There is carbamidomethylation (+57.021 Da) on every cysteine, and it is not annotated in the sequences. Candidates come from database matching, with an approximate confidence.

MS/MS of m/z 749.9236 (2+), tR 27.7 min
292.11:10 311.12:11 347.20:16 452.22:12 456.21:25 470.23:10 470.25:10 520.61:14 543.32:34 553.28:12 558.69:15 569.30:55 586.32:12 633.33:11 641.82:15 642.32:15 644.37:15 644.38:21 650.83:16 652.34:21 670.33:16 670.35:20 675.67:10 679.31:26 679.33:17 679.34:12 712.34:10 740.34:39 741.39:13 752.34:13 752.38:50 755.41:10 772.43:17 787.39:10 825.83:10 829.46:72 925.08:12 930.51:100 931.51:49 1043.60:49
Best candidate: VVEQLTGQTPVLSK (99%)
Modifications: none | Calculated mass: 1497.8403 Da | Precursor mass error: -5.1 ppm | Matched intensity: 59% | Bond coverage: 9 of 13 | Order not shown by the fragments: P10-V11, L12-K14
Assigned peaks:
347.20 → y3
543.32 → y5
644.38 → y6
772.43 → y7
829.46 → y8
930.51 → y9
1043.60 → y10
586.32 → y11^2
650.83 → y12^2
456.21 → b4
569.30 → b5
670.35 → b6
755.41 → y7-NH3
652.34 → b6-H2O
642.32 → a6
931.51 → y9 13C

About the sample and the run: Sample species: Euglena gracilis. Sample conditions: strain: NIES-48; material: cells; treatment: anaerobic (sealed, dark, no shaking, 2 days); medium: nitrogen-free modified Cramer-Myers medium pH 3.5; extract: K-epsilon-GG ubiquitin remnant peptide enrichment; method: timsTOF HT, 60 min gradient, DDA. Protein cleavage by trypsin. MS2 resolution: low (0.5 m/z tolerance).